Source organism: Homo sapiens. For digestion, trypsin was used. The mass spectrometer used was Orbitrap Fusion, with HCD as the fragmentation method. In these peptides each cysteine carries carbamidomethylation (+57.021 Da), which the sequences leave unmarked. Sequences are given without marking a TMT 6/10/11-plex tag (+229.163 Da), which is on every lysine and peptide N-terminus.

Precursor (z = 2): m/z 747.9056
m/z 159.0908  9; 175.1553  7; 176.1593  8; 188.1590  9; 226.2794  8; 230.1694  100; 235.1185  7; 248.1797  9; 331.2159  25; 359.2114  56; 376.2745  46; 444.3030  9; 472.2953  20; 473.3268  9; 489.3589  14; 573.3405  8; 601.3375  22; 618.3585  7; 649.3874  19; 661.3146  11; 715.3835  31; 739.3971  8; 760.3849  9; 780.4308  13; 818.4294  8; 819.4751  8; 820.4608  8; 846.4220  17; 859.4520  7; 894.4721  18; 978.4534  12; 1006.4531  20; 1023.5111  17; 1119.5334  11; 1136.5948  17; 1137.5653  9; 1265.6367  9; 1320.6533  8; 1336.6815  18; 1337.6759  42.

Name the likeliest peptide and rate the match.
EIENMCLK [99%]

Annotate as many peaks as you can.
376.2745: y1
489.3589: y2
649.3874: y3
780.4308: y4
894.4721: y5
1023.5111: y6
1136.5948: y7
359.2114: b1
472.2953: b2
601.3375: b3
715.3835: b4
846.4220: b5
1006.4531: b6
1119.5334: b7
331.2159: a1
444.3030: a2
573.3405: a3
818.4294: a5
978.4534: a6
739.3971: precursor-NH3^2
230.1694: whole tag

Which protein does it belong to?
Centromere protein F (CENPF, P49454), residues 717 to 724.

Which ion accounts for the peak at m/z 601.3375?
m/z 601.3375: b3, the first 3 residues (EIE), charge 1+.

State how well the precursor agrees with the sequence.
The calculated value is m/z 747.9067, and the resulting error is -1.4 ppm.

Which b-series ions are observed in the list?
b1, b2, b3, b4, b5, b6 and b7.